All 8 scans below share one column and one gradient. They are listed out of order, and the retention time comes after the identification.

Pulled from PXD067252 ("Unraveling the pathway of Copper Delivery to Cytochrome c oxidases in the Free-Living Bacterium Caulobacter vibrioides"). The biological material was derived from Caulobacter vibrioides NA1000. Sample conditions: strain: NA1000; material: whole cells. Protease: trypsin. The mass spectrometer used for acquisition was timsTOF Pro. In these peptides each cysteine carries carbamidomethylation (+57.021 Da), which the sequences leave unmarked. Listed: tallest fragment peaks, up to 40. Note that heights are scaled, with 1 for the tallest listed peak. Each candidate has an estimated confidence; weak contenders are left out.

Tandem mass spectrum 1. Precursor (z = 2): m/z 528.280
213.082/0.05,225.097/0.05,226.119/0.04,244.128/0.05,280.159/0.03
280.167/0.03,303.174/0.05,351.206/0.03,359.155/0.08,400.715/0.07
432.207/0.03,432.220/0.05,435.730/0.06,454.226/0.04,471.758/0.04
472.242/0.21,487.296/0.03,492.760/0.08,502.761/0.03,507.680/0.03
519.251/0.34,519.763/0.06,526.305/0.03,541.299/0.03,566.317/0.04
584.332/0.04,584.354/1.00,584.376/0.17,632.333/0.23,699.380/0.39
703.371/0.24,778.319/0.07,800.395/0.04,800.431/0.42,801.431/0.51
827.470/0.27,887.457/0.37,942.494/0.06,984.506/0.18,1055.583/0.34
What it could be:
1. APSPALSAEGR [0.99]
Ions assigned: 400.715 y8++, 432.220 y4, 492.760 y10++, 519.251 y5, 519.763 prec-NH3++, 632.333 y6, 703.371 y7, 800.431 y8, 887.457 y9, 984.506 y10
RT: 19.9 min

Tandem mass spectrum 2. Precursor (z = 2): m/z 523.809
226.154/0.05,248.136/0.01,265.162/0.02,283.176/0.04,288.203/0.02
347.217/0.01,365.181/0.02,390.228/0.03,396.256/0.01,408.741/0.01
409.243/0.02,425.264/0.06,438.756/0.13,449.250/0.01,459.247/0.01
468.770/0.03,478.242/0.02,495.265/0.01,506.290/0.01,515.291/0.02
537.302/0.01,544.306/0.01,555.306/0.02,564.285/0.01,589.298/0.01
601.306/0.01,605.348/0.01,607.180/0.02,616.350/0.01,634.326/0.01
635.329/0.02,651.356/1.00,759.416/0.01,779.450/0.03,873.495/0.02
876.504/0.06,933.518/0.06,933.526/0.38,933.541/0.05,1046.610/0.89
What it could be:
1. IGPKPEHIR [0.99]
Ions assigned: 226.154 int. PK, 283.176 int. GPK, 288.203 y2, 390.228 y6++, 396.256 b4, 425.264 y3, 438.756 y7++, 515.291 prec-NH3++, 634.326 y5-NH3, 651.356 y5, 759.416 b7, 779.450 y6, 876.504 y7, 933.526 y8, 1046.610 prec
RT: 16.2 min

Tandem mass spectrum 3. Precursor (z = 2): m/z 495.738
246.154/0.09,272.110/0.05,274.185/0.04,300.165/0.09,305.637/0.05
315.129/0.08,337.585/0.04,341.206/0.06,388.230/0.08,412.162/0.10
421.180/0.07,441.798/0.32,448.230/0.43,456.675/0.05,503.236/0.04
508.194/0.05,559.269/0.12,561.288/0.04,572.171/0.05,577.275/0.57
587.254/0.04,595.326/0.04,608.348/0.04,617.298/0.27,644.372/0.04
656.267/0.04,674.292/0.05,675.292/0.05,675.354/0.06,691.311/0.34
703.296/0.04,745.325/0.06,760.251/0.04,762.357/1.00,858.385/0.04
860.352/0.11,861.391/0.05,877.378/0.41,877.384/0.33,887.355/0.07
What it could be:
1. LDANEMAAR [0.99]
Ions assigned: 246.154 y2, 300.165 y3-NH3, 315.129 int. ANE, 448.230 y4, 559.269 y5-H2O, 577.275 y5, 656.267 b6-H2O, 674.292 b6, 691.311 y6, 745.325 b7, 762.357 y7, 860.352 y8-NH3, 877.384 y8
RT: 20.2 min

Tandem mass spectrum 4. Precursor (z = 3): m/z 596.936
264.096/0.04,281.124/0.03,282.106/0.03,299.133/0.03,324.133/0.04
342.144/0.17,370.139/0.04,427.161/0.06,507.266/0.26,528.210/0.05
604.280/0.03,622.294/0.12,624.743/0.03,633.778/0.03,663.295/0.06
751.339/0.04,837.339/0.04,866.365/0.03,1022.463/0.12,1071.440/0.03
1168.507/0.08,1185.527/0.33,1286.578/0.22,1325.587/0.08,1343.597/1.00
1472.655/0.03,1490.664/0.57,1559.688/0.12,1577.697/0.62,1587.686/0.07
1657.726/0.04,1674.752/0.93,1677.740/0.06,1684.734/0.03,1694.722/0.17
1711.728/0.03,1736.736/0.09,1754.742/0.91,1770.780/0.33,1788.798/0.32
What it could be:
1. NPSFGTYRDEN(+0.98)GFQR [0.99]
Ions assigned: 281.124 b3-H2O, 282.106 b3-NH3, 299.133 b3, 507.266 y4, 622.294 y5, 663.295 y11-H2O++, 751.339 y6, 866.365 y7, 1022.463 y8, 1168.507 y9-NH3, 1185.527 y9, 1286.578 y10, 1325.587 y11-H2O, 1343.597 y11, 1472.655 y12-H2O, 1490.664 y12, 1559.688 y13-H2O, 1577.697 y13, 1657.726 y14-NH3, 1674.752 y14, 1788.798 prec
RT: 26.4 min

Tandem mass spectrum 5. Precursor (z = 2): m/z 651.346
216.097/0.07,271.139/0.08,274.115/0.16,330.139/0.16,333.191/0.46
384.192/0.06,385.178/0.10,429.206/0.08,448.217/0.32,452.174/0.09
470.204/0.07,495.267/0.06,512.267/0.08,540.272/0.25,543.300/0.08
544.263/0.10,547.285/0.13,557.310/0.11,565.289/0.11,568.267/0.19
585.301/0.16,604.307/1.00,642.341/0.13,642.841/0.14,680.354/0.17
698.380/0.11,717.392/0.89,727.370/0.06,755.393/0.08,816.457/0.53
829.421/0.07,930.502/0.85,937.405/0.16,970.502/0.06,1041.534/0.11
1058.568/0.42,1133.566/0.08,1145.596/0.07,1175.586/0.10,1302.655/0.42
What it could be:
1. GVSQNVLGVDWK [0.99]
Ions assigned: 216.097 int. SQ, 330.139 int. SQN, 333.191 y2, 429.206 int. VSQN, 448.217 y3, 547.285 y4, 568.267 b6-NH3, 585.301 b6, 604.307 y5, 642.341 prec-H2O++, 642.841 prec-H2O++ isotope, 698.380 b7, 717.392 y6, 816.457 y7, 930.502 y8, 1041.534 y9-NH3, 1058.568 y9, 1145.596 y10
RT: 36.8 min

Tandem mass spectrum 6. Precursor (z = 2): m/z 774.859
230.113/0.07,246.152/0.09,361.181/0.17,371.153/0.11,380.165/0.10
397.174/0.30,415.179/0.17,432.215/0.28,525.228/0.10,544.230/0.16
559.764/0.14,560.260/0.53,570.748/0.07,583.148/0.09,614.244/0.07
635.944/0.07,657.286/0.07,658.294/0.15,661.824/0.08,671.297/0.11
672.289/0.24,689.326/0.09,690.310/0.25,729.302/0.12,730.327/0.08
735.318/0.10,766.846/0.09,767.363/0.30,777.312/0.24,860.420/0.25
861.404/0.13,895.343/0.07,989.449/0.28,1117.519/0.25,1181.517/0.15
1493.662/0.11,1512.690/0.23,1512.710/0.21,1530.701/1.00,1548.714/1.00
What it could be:
1. QTTTQEGIEQ(+0.98)ADAR [0.95]
Ions assigned: 230.113 b2, 246.152 y2, 361.181 y3, 415.179 b4-NH3, 432.215 b4, 544.230 y5-NH3, 560.260 b5, 671.297 b6-H2O, 672.289 b6-NH3, 690.310 y6, 729.302 b7-NH3, 860.420 y8, 989.449 y9, 1117.519 b10, 1548.714 prec
RT: 19.6 min

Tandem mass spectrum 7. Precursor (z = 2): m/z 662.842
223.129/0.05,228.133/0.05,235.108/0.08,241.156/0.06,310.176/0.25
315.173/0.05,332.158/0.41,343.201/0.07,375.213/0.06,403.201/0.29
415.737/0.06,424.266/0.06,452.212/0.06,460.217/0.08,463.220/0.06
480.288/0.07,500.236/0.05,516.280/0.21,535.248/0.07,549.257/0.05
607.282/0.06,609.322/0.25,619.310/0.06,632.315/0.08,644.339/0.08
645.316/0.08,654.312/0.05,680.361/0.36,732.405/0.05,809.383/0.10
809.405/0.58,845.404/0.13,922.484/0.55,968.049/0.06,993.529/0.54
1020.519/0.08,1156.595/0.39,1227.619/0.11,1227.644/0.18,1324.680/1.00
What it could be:
1. PAYAIEAEGLYK [0.99]
Ions assigned: 235.108 int. AY, 310.176 y2, 332.158 b3, 403.201 b4, 463.220 int. EGLY, 480.288 y4, 516.280 b5, 609.322 y5, 645.316 b6, 680.361 y6, 809.405 y7, 845.404 b8, 922.484 y8, 993.529 y9, 1156.595 y10, 1227.619 y11, 1324.680 prec
RT: 42.1 min

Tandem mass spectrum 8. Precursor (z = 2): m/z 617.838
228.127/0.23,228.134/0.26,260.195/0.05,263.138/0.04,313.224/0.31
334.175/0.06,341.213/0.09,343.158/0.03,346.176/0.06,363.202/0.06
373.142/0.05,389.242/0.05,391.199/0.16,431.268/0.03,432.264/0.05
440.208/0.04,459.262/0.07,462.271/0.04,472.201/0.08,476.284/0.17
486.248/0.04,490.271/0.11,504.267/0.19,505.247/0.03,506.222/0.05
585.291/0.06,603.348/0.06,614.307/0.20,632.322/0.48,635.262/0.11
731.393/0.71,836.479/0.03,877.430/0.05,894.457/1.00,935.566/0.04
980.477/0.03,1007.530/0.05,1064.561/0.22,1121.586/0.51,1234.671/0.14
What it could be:
1. LGGLYVQDEIK [0.99]
Ions assigned: 228.134 b3, 260.195 y2, 263.138 int. YV, 313.224 a4, 334.175 int. GLY, 341.213 b4, 343.158 int. VQD, 389.242 y3, 391.199 int. YVQ, 472.201 int. VQDE, 486.248 y4-H2O, 504.267 y4, 506.222 int. YVQD, 603.348 b6, 614.307 y5-H2O, 632.322 y5, 731.393 y6, 877.430 y7-NH3, 894.457 y7, 1007.530 y8, 1064.561 y9, 1121.586 y10, 1234.671 prec
RT: 34.2 min